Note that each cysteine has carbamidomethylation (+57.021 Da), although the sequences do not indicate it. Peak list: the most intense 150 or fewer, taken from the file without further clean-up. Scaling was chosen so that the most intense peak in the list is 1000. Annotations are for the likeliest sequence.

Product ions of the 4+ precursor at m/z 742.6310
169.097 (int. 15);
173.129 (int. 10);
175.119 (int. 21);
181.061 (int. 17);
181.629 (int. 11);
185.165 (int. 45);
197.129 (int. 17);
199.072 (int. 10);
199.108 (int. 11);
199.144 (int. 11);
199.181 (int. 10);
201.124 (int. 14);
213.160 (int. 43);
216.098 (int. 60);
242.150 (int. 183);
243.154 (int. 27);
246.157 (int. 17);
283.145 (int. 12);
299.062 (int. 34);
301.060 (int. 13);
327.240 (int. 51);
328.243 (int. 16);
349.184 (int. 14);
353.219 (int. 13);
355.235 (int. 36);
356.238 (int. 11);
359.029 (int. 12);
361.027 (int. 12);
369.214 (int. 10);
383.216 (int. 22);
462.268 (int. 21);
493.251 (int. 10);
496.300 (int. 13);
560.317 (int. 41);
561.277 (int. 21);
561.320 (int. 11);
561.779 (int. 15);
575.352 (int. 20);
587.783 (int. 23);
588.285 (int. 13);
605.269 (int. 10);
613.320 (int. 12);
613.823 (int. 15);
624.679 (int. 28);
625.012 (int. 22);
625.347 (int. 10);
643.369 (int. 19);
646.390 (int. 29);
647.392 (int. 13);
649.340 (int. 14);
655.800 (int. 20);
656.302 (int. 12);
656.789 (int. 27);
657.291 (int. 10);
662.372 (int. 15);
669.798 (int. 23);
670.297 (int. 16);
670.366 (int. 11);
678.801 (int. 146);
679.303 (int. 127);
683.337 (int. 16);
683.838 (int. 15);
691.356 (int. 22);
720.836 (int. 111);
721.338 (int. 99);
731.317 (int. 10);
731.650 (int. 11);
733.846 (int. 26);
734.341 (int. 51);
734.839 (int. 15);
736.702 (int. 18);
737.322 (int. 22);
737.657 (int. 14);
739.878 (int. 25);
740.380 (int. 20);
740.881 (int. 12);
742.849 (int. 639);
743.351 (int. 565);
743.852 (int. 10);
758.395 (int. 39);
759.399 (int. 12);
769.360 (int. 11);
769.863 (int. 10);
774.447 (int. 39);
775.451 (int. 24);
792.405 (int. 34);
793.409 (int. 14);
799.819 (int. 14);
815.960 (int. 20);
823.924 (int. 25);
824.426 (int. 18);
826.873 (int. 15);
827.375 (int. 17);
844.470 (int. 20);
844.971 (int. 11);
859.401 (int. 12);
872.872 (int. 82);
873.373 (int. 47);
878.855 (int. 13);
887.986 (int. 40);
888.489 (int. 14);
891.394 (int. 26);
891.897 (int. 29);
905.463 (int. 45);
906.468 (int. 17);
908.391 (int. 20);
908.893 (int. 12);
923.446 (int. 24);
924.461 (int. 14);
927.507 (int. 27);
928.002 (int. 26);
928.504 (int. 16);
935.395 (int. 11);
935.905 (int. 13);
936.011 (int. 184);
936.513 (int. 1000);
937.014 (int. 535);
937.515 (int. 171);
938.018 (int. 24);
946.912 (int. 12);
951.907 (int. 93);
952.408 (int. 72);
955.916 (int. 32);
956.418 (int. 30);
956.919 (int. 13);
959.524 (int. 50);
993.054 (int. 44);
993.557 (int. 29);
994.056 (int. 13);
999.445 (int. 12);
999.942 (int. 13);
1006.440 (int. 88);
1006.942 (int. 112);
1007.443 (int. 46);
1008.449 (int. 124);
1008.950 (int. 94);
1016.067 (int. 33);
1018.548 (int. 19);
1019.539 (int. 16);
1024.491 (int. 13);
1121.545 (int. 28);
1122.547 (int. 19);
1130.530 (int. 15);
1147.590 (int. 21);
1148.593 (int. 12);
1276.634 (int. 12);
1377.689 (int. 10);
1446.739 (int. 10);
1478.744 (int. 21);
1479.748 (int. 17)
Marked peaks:
175.119	y1 +R
560.317	y5
691.356	y6 +M
792.405	y7 +T
923.446	y8 +M
1024.491	y9 +T
1121.545	y10 +P
561.277	y10^2+
169.097	b2 +AP
683.337	b13^2+
1478.744	b14 +L
739.878	b14^2+
823.924	b16^2+ +PA
561.320	y5 iso1
561.779	y10^2+ iso1
683.838	b13^2+ iso1
740.380	b14^2+ iso1
740.881	b14^2+ iso2
793.409	y7 iso1
824.426	b16^2+ iso1
1122.547	y10 iso1
1479.748	b14 iso1
Possible identities:
#1 APGSSYPPHMQVLLPALSPTMTMGTVQR (prob. 90%)
Modified residues: none | Chemical formula: C130H211N35O38S3 | Monoisotopic mass: 2966.4816 Da | Precursor error: +4.5 ppm | Bonds covered: 11 of 27 | Precursor neutral mass: 2966.495 Da | Residues the ladder does not order: A1-P2, G3-L13, P15-A16, L17-S18, G24-Q27
Likely interfering peptide: AGLLPSGPRPGYTAIQALLSSR (3+), giving b3 242.150, y3 349.184, b4 355.235, y4 462.268, y5 575.352, y6 646.390, y7 774.447

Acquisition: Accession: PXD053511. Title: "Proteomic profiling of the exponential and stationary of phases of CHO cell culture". Sample organism: Cricetulus griseus. Sample conditions: strain: CHO-K1GS (non-antibody producing); material: cell pellet; medium: CD FortiCHO with 4 mM L-glutamine; treatment: cycloheximide before harvest; dose: 100 µg/ml for 5 min; time: 96 h (exponential phase). Protease for the digest: trypsin. Mass spectrometer: Orbitrap Eclipse. Fragmentation method: HCD.